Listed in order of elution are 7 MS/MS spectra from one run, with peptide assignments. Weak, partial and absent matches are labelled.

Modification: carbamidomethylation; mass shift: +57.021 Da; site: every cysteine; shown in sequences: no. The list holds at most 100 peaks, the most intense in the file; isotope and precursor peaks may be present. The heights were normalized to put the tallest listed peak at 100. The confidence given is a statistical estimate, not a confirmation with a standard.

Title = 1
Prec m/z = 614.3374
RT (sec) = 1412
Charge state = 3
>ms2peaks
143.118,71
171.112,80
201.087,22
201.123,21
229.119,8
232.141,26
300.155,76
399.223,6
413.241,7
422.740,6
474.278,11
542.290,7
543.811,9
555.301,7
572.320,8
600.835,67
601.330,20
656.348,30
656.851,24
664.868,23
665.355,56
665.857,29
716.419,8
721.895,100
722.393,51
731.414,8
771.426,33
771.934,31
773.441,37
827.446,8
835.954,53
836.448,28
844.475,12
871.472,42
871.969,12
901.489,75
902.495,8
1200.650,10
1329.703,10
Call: no confident match

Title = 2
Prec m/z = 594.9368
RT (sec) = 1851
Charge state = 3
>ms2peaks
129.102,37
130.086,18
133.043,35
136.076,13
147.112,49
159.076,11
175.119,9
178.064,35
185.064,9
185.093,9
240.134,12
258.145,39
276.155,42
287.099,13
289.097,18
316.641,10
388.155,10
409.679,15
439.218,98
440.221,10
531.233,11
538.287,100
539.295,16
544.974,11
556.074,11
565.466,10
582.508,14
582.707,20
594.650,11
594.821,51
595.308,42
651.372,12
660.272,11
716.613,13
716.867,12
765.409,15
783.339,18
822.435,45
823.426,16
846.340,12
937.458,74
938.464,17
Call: CQK(+114.04)EDAN(+0.98)GNIVYEK (prob. 90%)
Backbone bonds with an ion: 12 of 13
Order not fixed by the main ion series: C1-Q2
Annotated peaks: 129.10 (y1-H2O); 130.09 (y1-NH3); 133.04 (a1); 136.08 (immonium Y); 147.11 (y1); 258.15 (y2-H2O); 276.16 (y2); 287.10 (int(N(+0.98)GN)); 289.10 (b2); 388.16 (b5++); 439.22 (y3); 440.22 (y3 M+1); 531.23 (b3); 538.29 (y4); 539.30 (y4 M+1); 651.37 (y5); 660.27 (b4); 765.41 (y6); 822.44 (y7); 846.34 (b6); 937.46 (y8); 938.46 (y8 M+1)

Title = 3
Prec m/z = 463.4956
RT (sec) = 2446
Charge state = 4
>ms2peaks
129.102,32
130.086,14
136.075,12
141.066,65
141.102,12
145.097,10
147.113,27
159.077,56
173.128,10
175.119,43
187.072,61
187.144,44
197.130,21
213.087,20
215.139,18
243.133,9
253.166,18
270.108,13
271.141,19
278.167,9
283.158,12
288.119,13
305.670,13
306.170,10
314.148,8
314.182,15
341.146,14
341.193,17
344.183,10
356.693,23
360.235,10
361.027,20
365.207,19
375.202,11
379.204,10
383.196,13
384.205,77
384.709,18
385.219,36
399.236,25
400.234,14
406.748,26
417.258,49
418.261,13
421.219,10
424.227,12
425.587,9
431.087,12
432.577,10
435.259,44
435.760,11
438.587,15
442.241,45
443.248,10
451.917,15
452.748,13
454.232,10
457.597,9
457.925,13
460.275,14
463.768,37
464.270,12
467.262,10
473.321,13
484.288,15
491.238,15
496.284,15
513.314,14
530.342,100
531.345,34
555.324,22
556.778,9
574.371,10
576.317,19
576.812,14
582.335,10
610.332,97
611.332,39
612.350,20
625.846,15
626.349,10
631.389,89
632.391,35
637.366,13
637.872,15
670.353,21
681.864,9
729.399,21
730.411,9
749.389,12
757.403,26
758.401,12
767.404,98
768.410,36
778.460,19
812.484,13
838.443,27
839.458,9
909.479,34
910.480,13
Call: AN(+0.98)ATIEVK(+114.04)AAPDITGHK (prob. 90%)
Backbone bonds with an ion: 11 of 16
Order not fixed by the main ion series: A1-N2, A3-E6, G15-H16
Annotated peaks: 129.10 (y1-H2O); 130.09 (y1-NH3); 147.11 (y1); 159.08 (a2); 187.07 (b2); 270.11 (int(N(+0.98)AT-H2O)); 278.17 (y5++); 288.12 (int(N(+0.98)AT)); 341.15 (b4-H2O); 341.19 (y3); 344.18 (int(TIE)); 375.20 (y7-H2O++); 384.21 (y7++); 384.71 (y7++ M+1); 385.22 (int(K(+114.04)AA)); 424.23 (y4-H2O); 442.24 (y4); 443.25 (int(TIEV)); 454.23 (b5-H2O); 484.29 (int(VK(+114.04)AA)); 555.32 (y5); 576.32 (y10++); 625.85 (y11++); 626.35 (y11++ M+1); 670.35 (y6); 749.39 (y7-H2O); 767.40 (y7); 768.41 (y7 M+1); 838.44 (y8); 909.48 (y9); 910.48 (y9 M+1)

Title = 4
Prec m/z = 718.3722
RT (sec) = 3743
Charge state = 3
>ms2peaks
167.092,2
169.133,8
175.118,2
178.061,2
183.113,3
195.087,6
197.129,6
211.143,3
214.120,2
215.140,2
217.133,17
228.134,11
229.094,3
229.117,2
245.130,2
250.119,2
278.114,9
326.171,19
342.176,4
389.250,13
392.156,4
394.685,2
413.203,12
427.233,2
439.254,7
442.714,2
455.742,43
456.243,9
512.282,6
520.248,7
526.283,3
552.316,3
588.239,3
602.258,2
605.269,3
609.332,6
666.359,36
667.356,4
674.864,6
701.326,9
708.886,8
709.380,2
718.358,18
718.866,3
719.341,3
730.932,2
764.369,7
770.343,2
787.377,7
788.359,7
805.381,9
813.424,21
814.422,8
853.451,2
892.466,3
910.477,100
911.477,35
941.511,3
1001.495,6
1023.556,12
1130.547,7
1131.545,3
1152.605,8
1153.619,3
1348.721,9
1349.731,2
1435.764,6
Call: INNYNVSPVELPFGGYK(+114.04)K (prob. 95%)
Backbone bonds with an ion: 12 of 17
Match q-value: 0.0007
Termini: one end was not made by the enzyme
Order not fixed by the main ion series: I1-N2, Y4-V6, P8-V9, K17-K18
Annotated peaks: 169.13 (int(PV-CO)); 197.13 (int(PV)); 211.14 (int(LP)); 214.12 (int(NV)); 217.13 (int(PF-CO)); 228.13 (b2); 229.09 (int(NN)); 229.12 (int(VE)); 245.13 (int(PF)); 250.12 (int(NY-CO)); 278.11 (int(NY)); 326.17 (int(PVE)); 342.18 (b3); 389.25 (y2); 392.16 (int(NNY)); 413.20 (int(SPVE)); 439.25 (int(PVEL)); 455.74 (y7++); 456.24 (y7++ M+1); 512.28 (y8++); 520.25 (int(GGYK(+114.04))); 552.32 (y3); 602.26 (b5-NH3); 609.33 (y4); 666.36 (y5); 667.36 (y5 M+1); 674.86 (y11++); 701.33 (b6-NH3); 764.37 (int(PFGGYK(+114.04))); 787.38 (b7-H2O); 788.36 (b7-NH3); 805.38 (b7); 813.42 (y6); 814.42 (y6 M+1); 910.48 (y7); 911.48 (y7 M+1); 1001.50 (b9); 1023.56 (y8); 1130.55 (b10); 1131.55 (b10 M+1); 1152.61 (y9); 1153.62 (y9 M+1); 1348.72 (y11); 1349.73 (y11 M+1); 1435.76 (y12)

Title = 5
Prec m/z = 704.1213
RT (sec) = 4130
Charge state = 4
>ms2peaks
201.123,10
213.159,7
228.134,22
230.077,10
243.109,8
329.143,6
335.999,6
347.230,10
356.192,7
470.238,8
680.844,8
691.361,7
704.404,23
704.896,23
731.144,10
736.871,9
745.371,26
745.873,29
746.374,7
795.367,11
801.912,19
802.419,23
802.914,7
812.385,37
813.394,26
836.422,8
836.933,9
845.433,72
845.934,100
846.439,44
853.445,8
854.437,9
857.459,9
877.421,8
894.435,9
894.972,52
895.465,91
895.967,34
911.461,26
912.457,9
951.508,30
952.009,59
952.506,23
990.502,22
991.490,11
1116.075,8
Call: LNQNLNDVLVSLEK(+114.04)QHGSNTFTVK with an M+1 precursor (prob. 99%)
Backbone bonds with an ion: 13 of 23
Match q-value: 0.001
Order not fixed by the main ion series: L1-N2, L5-D7, K14-Q15, G17-F21, T22-K24
Annotated peaks: 201.12 (int(SL)); 213.16 (int(VL)); 228.13 (b2); 230.08 (int(ND)); 243.11 (int(NQ)); 329.14 (int(NDV)); 347.23 (y3); 356.19 (b3); 470.24 (b4); 680.84 (y11++); 736.87 (y12-NH3++); 745.37 (y12++); 745.87 (y12++ M+1); 746.37 (y12++ M+2); 795.37 (b7-NH3); 801.91 (y13++); 802.42 (y13++ M+1); 802.91 (y13++ M+2); 812.39 (b7); 813.39 (b7 M+1); 836.42 (y8-NH3); 845.43 (y14++); 845.93 (y14++ M+1); 846.44 (y14++ M+2); 853.45 (y8); 894.44 (b8-NH3); 894.97 (y15++); 895.47 (y15++ M+1); 895.97 (y15++ M+2); 911.46 (b8); 912.46 (b8 M+1); 951.51 (y16++); 952.01 (y16++ M+1); 952.51 (y16++ M+2); 990.50 (y9)

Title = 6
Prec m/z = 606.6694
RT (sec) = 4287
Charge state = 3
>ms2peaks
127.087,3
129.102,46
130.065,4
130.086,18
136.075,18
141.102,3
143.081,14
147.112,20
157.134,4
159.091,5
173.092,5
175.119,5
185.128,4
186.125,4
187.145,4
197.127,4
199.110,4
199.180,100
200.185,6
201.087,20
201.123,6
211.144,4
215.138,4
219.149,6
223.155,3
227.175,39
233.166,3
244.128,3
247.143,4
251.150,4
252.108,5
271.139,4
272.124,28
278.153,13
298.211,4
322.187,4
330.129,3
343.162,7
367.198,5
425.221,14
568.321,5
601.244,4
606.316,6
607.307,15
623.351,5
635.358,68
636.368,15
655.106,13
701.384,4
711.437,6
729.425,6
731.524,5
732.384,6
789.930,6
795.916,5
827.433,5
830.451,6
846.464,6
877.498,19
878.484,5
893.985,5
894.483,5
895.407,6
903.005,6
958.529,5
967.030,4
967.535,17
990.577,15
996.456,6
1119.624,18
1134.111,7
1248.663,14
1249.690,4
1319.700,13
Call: LLAAEAEELK(+114.04)PLFMK with an M+1 precursor (prob. 99%)
Backbone bonds with an ion: 11 of 14
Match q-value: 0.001
Order not fixed by the main ion series: A4-E5, P11-L12
Annotated peaks: 129.10 (y1-H2O); 130.09 (y1-NH3); 143.08 (int(AA)); 147.11 (y1); 157.13 (int(LA-CO)); 173.09 (int(AE-CO)); 185.13 (int(LA)); 199.18 (a2); 200.19 (a2 M+1); 201.09 (int(AE)); 211.14 (int(PL)); 227.18 (b2); 272.12 (int(AAE)); 278.15 (y2); 298.21 (b3); 330.13 (int(EAE)); 343.16 (int(AAEA)); 425.22 (y3); 635.36 (y5); 795.92 (y13++); 827.43 (b14-NH3++); 877.50 (y6); 990.58 (y7); 1119.62 (y8); 1248.66 (y9); 1319.70 (y10)

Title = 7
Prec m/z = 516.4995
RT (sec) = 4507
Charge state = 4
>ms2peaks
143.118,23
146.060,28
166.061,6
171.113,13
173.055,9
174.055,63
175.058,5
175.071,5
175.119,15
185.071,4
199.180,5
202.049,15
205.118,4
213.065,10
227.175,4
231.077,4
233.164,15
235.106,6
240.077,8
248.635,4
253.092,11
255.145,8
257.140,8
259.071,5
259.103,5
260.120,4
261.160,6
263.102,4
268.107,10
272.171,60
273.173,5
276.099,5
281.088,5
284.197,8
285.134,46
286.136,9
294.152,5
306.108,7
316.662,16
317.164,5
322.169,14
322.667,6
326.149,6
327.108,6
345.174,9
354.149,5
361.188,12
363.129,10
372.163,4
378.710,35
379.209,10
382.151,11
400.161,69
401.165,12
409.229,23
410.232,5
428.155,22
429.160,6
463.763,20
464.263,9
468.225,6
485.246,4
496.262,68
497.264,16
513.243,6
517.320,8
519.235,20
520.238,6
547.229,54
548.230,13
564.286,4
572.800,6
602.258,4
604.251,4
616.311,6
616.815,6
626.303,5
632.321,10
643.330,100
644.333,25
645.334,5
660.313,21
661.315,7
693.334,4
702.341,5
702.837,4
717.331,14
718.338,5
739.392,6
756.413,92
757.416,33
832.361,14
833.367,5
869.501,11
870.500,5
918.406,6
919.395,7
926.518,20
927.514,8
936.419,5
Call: FHDFLGDSW(+31.99)GILFSHPR (prob. 90%)
Backbone bonds with an ion: 15 of 16
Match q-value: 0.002
Order not fixed by the main ion series: F1-H2
Annotated peaks: 143.12 (int(LG-CO)); 171.11 (int(LG)); 173.06 (int(GD)); 175.12 (y1); 199.18 (int(IL-CO)); 205.12 (y3++); 227.18 (int(IL)); 233.16 (int(FL-CO)); 235.11 (int(FS)); 248.64 (y4++); 253.09 (int(HD)); 255.15 (y2-NH3); 257.14 (a2); 261.16 (int(FL)); 263.10 (int(DF)); 272.17 (y2); 273.17 (y2 M+1); 276.10 (int(W(+31.99)G)); 284.20 (int(GIL)); 285.13 (b2); 286.14 (b2 M+1); 306.11 (int(SW(+31.99))); 322.17 (y5++); 322.67 (y5++ M+1); 363.13 (int(SW(+31.99)G)); 372.16 (a3); 378.71 (y6++); 379.21 (y6++ M+1); 382.15 (b3-H2O); 400.16 (b3); 401.17 (b3 M+1); 409.23 (y3); 410.23 (y3 M+1); 463.76 (y8++); 464.26 (y8++ M+1); 496.26 (y4); 497.26 (y4 M+1); 513.24 (int(HDFL)); 519.24 (a4); 520.24 (a4 M+1); 547.23 (b4); 548.23 (b4 M+1); 564.29 (y9-NH3++); 572.80 (y9++); 616.31 (y10++); 616.82 (y10++ M+1); 626.30 (y5-NH3); 632.32 (a5); 643.33 (y5); 644.33 (y5 M+1); 645.33 (y5 M+2); 660.31 (b5); 661.32 (b5 M+1); 693.33 (y12-H2O++); 702.34 (y12++); 702.84 (y12++ M+1); 717.33 (b6); 718.34 (b6 M+1); 739.39 (y6-NH3); 756.41 (y6); 757.42 (y6 M+1); 832.36 (b7); 833.37 (b7 M+1); 869.50 (y7); 870.50 (y7 M+1); 919.40 (b8); 926.52 (y8); 927.51 (y8 M+1)

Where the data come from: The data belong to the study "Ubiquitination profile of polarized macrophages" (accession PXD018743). organism=Mus musculus. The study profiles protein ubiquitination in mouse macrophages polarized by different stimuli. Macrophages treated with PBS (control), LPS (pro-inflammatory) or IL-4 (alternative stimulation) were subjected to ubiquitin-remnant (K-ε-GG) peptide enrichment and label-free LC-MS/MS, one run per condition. Digestion of the proteins employed trypsin. Fragmentation was carried out by HCD, with Q Exactive as the instrument.